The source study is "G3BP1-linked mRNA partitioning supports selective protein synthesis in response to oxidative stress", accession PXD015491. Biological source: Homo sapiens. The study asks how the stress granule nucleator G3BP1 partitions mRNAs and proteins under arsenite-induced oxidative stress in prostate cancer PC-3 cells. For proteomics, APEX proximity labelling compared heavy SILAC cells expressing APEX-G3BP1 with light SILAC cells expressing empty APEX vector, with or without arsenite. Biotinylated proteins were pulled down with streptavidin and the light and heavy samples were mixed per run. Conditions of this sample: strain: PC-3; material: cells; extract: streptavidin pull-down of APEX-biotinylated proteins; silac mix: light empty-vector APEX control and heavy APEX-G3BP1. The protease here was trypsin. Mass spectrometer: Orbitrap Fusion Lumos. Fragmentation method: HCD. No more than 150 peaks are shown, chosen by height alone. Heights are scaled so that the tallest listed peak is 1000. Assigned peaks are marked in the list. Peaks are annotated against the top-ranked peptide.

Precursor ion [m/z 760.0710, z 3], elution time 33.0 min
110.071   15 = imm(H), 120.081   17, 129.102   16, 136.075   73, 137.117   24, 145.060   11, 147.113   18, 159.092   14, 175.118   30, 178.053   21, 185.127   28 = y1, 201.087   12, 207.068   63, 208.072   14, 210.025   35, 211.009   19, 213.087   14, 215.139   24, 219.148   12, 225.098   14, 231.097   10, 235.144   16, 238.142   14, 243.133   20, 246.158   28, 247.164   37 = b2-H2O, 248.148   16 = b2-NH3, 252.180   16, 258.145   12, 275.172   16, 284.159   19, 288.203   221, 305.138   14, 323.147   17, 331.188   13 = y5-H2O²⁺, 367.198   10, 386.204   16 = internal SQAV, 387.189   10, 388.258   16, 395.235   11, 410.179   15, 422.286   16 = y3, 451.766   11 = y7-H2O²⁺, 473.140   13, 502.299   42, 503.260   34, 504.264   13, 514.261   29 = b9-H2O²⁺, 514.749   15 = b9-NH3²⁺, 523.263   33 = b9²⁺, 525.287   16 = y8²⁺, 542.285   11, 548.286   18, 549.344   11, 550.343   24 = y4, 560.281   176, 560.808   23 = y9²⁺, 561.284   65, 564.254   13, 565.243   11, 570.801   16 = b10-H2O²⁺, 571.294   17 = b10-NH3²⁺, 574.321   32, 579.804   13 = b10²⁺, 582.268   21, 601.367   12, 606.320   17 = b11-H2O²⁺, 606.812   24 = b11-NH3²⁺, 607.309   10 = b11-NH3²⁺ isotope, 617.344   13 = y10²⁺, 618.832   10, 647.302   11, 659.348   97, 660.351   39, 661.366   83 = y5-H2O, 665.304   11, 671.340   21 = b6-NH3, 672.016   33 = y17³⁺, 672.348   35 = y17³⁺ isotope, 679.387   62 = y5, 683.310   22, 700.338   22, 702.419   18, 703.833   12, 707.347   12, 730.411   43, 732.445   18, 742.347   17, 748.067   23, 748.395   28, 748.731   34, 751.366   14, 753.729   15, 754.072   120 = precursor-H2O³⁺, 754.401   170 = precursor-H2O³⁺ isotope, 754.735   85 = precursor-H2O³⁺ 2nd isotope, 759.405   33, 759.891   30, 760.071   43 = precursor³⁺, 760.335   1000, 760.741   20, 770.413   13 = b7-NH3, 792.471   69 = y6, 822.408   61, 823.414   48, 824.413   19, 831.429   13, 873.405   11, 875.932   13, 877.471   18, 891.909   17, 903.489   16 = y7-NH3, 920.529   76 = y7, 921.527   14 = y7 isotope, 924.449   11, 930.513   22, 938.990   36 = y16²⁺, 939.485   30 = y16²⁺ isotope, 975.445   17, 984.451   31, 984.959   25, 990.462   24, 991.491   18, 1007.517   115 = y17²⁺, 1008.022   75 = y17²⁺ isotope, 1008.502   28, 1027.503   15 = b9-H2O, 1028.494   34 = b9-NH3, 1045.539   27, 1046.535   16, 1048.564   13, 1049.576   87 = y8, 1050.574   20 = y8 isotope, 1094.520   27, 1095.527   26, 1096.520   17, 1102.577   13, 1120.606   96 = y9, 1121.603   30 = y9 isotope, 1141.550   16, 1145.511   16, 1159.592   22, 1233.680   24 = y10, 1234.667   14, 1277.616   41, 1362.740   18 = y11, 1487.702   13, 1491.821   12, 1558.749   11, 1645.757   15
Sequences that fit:
- QK[Label:13C(6)15N(2)]HSQAVEELAEQLEQTK[Label:13C(6)15N(2)]R[Label:13C(6)15N(4)] - 0.99
Formula: C76[13C]18H158N22[15N]8O34 | Calculated mass: 2277.1923 Da | Precursor error: -0.5 ppm | Matched intensity: 34% | Bonds covered: 12 of 18 | Protein: Myosin-9 (MYH9, P35579) | Location: 1192-1210 | Organism: Homo sapiens